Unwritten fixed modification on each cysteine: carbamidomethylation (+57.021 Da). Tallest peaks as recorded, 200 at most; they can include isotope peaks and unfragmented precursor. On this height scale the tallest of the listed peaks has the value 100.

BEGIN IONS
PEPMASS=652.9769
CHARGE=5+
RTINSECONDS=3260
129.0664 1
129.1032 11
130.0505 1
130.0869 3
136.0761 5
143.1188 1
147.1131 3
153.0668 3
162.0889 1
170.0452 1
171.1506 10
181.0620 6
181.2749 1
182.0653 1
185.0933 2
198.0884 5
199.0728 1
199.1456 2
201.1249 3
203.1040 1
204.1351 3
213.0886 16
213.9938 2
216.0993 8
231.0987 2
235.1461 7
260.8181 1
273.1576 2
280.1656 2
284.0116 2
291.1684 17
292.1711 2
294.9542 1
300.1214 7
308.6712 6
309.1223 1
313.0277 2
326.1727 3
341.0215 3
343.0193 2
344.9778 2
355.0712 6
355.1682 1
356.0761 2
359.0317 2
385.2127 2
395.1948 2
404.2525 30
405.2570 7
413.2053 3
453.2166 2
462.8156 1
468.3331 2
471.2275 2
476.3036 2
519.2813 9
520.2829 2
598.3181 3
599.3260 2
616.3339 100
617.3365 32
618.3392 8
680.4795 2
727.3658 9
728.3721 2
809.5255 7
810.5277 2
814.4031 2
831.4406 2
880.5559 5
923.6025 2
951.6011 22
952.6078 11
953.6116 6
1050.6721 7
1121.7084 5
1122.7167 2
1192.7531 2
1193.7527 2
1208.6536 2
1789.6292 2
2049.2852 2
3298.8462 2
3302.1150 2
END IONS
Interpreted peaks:
| m/z | ion |
|---|---|
| 147.1131 | y1 |
| 204.1351 | y2 |
| 291.1684 | y3 |
| 404.2525 | y4 |
| 519.2813 | y5 |
| 616.3339 | y6 |
| 308.6712 | y6^2 |
| 199.1456 | b2 |
| 468.3331 | b4 |
| 680.4795 | b6 |
| 809.5255 | b7 |
| 880.5559 | b8 |
| 951.6011 | b9 |
| 476.3036 | b9^2 |
| 1050.6721 | b10 |
| 1121.7084 | b11 |
| 1192.7531 | b12 |
| 129.1032 | y1-18 |
| 130.0869 | y1-17 |
| 273.1576 | y3-18 |
| 598.3181 | y6-18 |
| 727.3658 | y7-17 |
| 814.4031 | y8-17 |
| 171.1506 | a2 |
| 923.6025 | a9 |
| 185.0933 | internal PD-28 |
| 198.0884 | internal SQ-18 |
| 201.1249 | internal VT |
| 203.1040 | internal TE-28 |
| 213.0886 | internal PD |
| 216.0993 | internal SQ |
| 231.0987 | internal TE |
| 326.1727 | internal PDL |
| 385.2127 | internal LEAA |
| 413.2053 | internal PDLS |
| 136.0761 | immonium Y |
| 292.1711 | y3+i |
| 405.2570 | y4+i |
| 520.2829 | y5+i |
| 617.3365 | y6+i |
| 618.3392 | y6+2i |
| 728.3721 | y7-17+i |
| 810.5277 | b7+i |
| 952.6078 | b9+i |
| 953.6116 | b9+2i |
| 1122.7167 | b11+i |
| 1193.7527 | b12+i |
Peptide call: VVLRVLEAAVAAKKRFSVYVTESQPDLSGK (99%)
Formula: C147H246N40O43 | Calculated monoisotopic mass: 3259.8292 Da | Error: +5.8 ppm | Explained intensity: 83% | Order not shown by the fragments: L3-R4, V5-L6, K13-Q24

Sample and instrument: Sample organism: Homo sapiens. The digesting enzyme was trypsin. Fragmentation used: HCD.